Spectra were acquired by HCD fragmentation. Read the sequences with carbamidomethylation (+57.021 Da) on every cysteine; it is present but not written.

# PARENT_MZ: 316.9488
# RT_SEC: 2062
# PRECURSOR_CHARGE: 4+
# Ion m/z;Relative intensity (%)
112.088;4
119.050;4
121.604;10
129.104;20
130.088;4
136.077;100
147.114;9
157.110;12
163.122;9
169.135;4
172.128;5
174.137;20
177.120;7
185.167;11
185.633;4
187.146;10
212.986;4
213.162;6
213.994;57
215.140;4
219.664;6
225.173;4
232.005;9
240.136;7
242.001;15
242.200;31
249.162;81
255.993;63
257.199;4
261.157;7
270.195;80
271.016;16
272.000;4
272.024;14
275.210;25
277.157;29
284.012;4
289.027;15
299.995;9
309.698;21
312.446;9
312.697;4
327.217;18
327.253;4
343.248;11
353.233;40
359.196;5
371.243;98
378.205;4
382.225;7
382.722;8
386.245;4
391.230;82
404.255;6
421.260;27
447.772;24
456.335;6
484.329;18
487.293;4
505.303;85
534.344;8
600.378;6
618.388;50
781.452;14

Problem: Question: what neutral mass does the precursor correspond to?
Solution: Using (m/z − 1.00728) × 4, the mass is 1263.766 Da.

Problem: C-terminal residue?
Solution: K, that is, lysine.

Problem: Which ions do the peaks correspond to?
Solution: 147.114 is y1 | 275.210 is y2 | 404.255 is y3 | 505.303 is y4 | 618.388 is y5 | 309.698 is y5^2 | 781.452 is y6 | 391.230 is y6^2 | 261.157 is y6^3 | 447.772 is y7^2 | 270.195 is b2 | 371.243 is b3 | 484.329 is b4 | 129.104 is y1-H2O | 130.088 is y1-NH3 | 257.199 is y2-H2O | 386.245 is y3-H2O | 487.293 is y4-H2O | 600.378 is y5-H2O | 382.225 is y6-H2O^2 | 353.233 is b3-H2O | 177.120 is b3-H2O^2 | 242.200 is a2 | 343.248 is a3 | 456.335 is a4 | 312.446 is p-H2O^4 | 187.146 is internal IT-CO | 215.140 is internal IT | 249.162 is internal LY-CO | 277.157 is internal LY | 359.196 is internal TEK | 378.205 is internal TLY | 112.088 is imm(R-NH3) | 136.077 is imm(Y) | 312.697 is p-H2O^4 M+1

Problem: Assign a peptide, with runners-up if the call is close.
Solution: RITLYLTEKK (prob. 0.99)

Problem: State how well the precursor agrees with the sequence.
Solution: Theoretical m/z 316.9460; mass error +8.7 ppm.

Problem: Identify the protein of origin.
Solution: Interferon alpha-17 (IFNA17, P01571), residues 149 to 158 (not unique: other genes encoding it, 6).

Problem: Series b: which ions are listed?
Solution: b2, b3 and b4.

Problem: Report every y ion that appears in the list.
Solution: y1, y2, y3, y4, y5, y6 and y7.